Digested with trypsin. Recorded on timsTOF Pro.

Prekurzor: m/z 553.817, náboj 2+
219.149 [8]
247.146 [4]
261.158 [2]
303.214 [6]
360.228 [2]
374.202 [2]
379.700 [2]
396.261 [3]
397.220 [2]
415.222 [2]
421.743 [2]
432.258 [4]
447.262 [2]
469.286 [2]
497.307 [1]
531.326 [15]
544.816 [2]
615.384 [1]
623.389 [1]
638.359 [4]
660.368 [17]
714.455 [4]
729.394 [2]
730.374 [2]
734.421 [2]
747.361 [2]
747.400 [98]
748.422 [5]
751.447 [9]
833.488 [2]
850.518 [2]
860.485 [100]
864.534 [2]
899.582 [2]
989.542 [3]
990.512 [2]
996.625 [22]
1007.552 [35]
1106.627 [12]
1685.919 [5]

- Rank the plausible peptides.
  * VFLSEVEKR	very high

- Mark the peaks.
  860.49 [y7], 747.40 [y6], 1007.55 [y8], 660.37 [y5], 531.33 [y4], 1106.63 [parent], 219.15 [a2], 303.21 [y2], 432.26 [y3], 247.15 [b2], 989.54 [y8-H2O], 261.16 [internal-FL], 729.39 [y6-H2O], 730.37 [y6-NH3], 447.26 [b4], 374.20 [y6^2+], 421.74 [y7-H2O^2+], 360.23 [b3]

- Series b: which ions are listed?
  b2, b3 and b4.